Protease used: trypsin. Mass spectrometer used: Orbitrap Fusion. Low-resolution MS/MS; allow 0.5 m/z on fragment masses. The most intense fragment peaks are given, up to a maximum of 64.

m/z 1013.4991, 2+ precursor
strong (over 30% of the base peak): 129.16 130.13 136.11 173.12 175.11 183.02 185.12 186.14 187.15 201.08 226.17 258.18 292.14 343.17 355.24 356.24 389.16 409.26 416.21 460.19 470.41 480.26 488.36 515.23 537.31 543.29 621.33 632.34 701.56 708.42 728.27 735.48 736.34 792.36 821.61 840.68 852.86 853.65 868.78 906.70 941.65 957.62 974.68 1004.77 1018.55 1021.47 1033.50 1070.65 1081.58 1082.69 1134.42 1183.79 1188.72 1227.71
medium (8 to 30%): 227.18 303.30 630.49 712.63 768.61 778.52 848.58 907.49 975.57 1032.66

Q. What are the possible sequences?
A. AGYLTGTDILNDGGVVASM[Oxidation]R (near certain)

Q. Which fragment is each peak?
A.
129.16 → b2
136.11 → Y immonium
175.11 → y1
292.14 → b3
409.26 → y3
480.26 → y4
735.48 → y7
792.36 → y8
1004.77 → precursor-18^2
1021.47 → y10
1134.42 → y11

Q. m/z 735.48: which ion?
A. The peak at m/z 735.48 is y7: the last 7 residues (GVVASMR), charge 1+.

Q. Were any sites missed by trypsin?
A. The peptide contains none.